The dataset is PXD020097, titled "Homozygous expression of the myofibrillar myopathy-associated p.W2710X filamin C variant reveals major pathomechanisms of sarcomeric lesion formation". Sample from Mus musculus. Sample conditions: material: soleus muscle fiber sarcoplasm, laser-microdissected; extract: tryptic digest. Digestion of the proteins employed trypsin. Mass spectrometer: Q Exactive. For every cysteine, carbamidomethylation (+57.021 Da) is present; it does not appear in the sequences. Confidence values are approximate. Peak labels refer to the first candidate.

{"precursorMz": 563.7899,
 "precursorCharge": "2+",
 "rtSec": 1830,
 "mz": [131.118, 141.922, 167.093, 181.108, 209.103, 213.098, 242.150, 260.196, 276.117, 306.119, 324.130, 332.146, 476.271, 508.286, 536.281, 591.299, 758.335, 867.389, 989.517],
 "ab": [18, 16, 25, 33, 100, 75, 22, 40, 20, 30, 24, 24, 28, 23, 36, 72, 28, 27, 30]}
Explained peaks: 181.108 -> a2, 209.103 -> b2, 260.196 -> y2, 306.119 -> b3-H2O, 324.130 -> b3, 476.271 -> y4, 508.286 -> a5, 536.281 -> b5, 591.299 -> y5, 867.389 -> b8, 989.517 -> y9
Top hit: HADLVN[+0.9840]SELK
ID confidence: 98%
Also possible: none found
Modifications: deamidation on N6 | Chemical formula: C48H79N13O18 | Theoretical neutral mass: 1125.5666 Da | Mass error: -1.2 ppm | Share of listed intensity explained: 66% | Cleavages seen: 6 of 9 | From protein: Nebulin (Neb, A0A571BF58) | Residues: 5209-5218 | Species: Mus musculus | Measured neutral mass: 1125.565 Da | Order not fixed by the main ion series: L4-V5, S7-E8, L9-K10